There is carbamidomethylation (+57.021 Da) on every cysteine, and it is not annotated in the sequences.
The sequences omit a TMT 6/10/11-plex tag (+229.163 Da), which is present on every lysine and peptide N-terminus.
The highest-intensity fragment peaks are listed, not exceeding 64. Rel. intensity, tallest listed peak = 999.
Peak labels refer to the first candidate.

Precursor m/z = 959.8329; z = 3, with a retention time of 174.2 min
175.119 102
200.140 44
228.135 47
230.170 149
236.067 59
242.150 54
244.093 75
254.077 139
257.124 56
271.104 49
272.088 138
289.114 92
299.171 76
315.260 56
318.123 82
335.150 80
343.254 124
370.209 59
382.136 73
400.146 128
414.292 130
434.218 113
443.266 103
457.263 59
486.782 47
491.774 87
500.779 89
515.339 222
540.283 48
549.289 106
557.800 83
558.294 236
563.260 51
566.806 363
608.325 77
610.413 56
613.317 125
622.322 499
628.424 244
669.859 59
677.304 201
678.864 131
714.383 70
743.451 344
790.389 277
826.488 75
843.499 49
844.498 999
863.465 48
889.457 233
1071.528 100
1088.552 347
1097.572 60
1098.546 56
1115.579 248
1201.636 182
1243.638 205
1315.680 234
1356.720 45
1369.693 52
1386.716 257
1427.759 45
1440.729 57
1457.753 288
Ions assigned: 175.119 -> y1+, 335.150 -> y2+, 434.218 -> y3+, 563.260 -> y4+, 677.304 -> y5+, 790.389 -> y6+, 889.457 -> y7+, 1088.552 -> y9+, 1201.636 -> y10+, 1315.680 -> y11+, 1386.716 -> y12+, 1457.753 -> y13+, 343.254 -> b1+, 414.292 -> b2+, 515.339 -> b3+, 628.424 -> b4+, 743.451 -> b5+, 318.123 -> y2-NH3+, 1071.528 -> y9-NH3+, 1369.693 -> y12-NH3+, 1440.729 -> y13-NH3+, 610.413 -> b4-H2O+, 826.488 -> b6-CH4SO+, 1115.579 -> b9-CH4SO+, 1243.638 -> b10-CH4SO+, 1356.720 -> b11-CH4SO+, 1427.759 -> b12-CH4SO+, 315.260 -> a1+, 200.140 -> int NL-CO, 228.135 -> int NL, 242.150 -> int QI, 244.093 -> int DQ, 257.124 -> int AAN, 299.171 -> int ANL, 370.209 -> int IAAN, 230.170 -> tag ion
Rank 1: IATLDM[Oxidation]SSDQIAANLQAVINEVCR [very likely, 90%]
Molecular formula: C117[13C]4H206N33[15N]O42S2
Matched intensity: 55%
Order not shown by the fragments: M6-I11, Q16-A17

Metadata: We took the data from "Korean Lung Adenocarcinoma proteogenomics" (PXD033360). The sample was sourced from Homo sapiens. The digest was prepared with trypsin. Fragmentation was carried out by HCD, with Q Exactive as the instrument.